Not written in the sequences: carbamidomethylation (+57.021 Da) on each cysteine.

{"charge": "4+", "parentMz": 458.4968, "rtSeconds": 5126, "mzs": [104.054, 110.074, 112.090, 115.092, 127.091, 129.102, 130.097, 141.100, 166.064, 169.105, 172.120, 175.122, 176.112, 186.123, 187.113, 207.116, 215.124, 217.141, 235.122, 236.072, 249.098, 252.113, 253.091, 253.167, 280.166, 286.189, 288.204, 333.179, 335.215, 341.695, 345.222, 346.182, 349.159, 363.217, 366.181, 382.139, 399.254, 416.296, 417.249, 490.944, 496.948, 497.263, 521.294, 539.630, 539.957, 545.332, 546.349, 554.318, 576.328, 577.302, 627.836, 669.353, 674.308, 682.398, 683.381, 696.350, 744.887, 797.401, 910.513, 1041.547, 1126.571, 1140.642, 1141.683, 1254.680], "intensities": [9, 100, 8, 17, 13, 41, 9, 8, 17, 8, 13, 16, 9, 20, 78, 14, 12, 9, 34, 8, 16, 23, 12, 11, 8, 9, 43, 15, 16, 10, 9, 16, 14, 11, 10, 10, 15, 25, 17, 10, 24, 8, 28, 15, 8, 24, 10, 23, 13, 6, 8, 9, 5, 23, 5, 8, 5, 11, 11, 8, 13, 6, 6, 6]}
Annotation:
ion	m/z
y3	416.296
y4	545.332
y5	682.398
y7	910.513
y8	1041.547
y10	1254.680
y10++	627.836
y12++	744.887
y13+++	539.630
b5	577.302
b6++	346.182
y1-H2O	129.102
y2-NH3	286.189
PHN internal	349.159
M immonium	104.054
H immonium	110.074
First choice: DVKPHNVMIDHELRK
Confidence: 99%
Chemical formula: C79H131N25O23S | Precursor mass error: +0.6 ppm | Matched intensity: 31% | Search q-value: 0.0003 | Order taken from the database: D1-V2, P4-H5, I9-D10, L13-K15

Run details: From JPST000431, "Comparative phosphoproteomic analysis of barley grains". Conditions of this sample: organism: Hordeum vulgare; material: seed embryo; extract: phosphopeptide enrichment (HAMMOC). Enzymatic digestion was performed using trypsin. Data were collected on TripleTOF 5600.